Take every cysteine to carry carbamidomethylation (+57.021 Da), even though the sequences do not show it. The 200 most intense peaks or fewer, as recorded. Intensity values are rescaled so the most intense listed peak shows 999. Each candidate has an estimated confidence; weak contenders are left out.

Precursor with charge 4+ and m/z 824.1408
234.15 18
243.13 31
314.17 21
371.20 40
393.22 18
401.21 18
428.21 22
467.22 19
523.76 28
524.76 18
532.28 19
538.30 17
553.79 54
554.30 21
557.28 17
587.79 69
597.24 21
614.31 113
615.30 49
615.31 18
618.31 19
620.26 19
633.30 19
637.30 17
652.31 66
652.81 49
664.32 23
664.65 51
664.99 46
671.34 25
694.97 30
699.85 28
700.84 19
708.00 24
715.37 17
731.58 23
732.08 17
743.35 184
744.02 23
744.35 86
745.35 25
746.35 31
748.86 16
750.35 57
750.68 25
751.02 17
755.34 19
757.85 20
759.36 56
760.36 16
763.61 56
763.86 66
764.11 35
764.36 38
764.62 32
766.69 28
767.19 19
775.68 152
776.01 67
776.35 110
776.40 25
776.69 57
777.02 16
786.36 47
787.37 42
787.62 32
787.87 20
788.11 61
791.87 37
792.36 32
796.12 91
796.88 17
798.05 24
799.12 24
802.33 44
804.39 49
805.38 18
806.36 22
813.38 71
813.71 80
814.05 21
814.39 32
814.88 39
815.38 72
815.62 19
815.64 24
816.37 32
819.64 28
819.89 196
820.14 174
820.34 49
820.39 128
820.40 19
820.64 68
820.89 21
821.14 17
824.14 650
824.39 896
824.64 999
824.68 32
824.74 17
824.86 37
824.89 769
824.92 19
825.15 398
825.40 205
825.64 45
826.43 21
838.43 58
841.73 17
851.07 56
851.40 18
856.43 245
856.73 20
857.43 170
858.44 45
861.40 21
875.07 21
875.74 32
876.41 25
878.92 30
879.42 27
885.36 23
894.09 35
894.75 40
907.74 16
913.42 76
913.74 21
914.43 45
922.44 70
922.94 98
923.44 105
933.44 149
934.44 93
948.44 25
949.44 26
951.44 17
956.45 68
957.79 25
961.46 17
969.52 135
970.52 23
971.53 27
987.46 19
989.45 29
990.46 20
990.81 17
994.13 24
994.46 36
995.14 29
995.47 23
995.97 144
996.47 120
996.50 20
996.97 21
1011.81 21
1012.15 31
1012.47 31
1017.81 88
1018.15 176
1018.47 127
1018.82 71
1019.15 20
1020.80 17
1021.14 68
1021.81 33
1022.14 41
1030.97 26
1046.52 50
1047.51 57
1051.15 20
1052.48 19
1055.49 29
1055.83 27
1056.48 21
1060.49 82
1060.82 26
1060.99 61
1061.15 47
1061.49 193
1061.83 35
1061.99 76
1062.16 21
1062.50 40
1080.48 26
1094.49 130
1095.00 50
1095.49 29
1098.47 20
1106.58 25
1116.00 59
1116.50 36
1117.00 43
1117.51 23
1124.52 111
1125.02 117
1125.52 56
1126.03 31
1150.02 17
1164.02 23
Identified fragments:
- 234.15: y2
- 371.20: y3
- 557.28: y4
- 614.31: y5
- 743.35: y6
- 856.43: y7
- 969.52: y8
- 1106.58: y9
- 553.79: y9++
- 618.31: y10++
- 699.85: y11++
- 814.88: y13++
- 994.13: y24+++
- 1017.81: y25+++
- 763.61: y25++++
- 243.13: b2
- 314.17: b3
- 428.21: b4
- 1060.49: b9
- 948.44: b16++
- 1094.49: b18++
- 775.68: b19+++
- 813.38: b20+++
- 851.07: b21+++
- 894.09: b22+++
- 1020.80: b25+++
- 838.43: y7-H2O
- 806.36: y13-NH3++
- 819.64: precursor-H2O++++
- 819.89: precursor-NH3++++
- 824.14: precursor++++
- 554.30: y9++ isotope
- 615.31: y5 isotope
- 744.35: y6 isotope
- 763.86: y25++++ isotope
- 764.11: y25++++ 2nd isotope
- 764.36: y25++++ 3rd isotope
- 776.01: b19+++ isotope
- 776.35: b19+++ 2nd isotope
- 776.69: b19+++ 3rd isotope
- 813.71: b20+++ isotope
- 814.05: b20+++ 2nd isotope
- 814.39: b20+++ 3rd isotope
- 815.38: y13++ isotope
- 820.14: precursor-NH3++++ isotope
- 820.39: precursor-NH3++++ 2nd isotope
- 820.64: precursor-NH3++++ 3rd isotope
- 824.39: precursor++++ isotope
- 824.64: precursor++++ 2nd isotope
- 857.43: y7 isotope
- 858.44: y7 2nd isotope
- 970.52: y8 isotope
- 994.46: y24+++ isotope
- 1018.15: y25+++ isotope
- 1018.47: y25+++ 2nd isotope
- 1018.82: y25+++ 3rd isotope
Likeliest peptide: IEANRDDFVKEFSNDDYEHLIEGWHSK, 0.90
Molecular formula: C146H209N39O49 | Theoretical neutral mass: 3292.5061 Da | Error: +8.5 ppm | Intensity explained: 49% | Backbone bonds with an ion: 15 of 26 | Precursor neutral mass: 3292.534 Da | Order taken from the database: I1-E2, R5-V9, K10-N14, S26-K27

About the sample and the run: The sample was sourced from Adineta vaga. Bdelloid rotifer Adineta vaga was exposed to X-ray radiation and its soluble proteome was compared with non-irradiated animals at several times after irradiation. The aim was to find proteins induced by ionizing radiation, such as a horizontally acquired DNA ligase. Sample details: material: whole animal soluble protein extract. Proteins were subjected to digestion with trypsin. What were the spectra measured on? timsTOF Pro.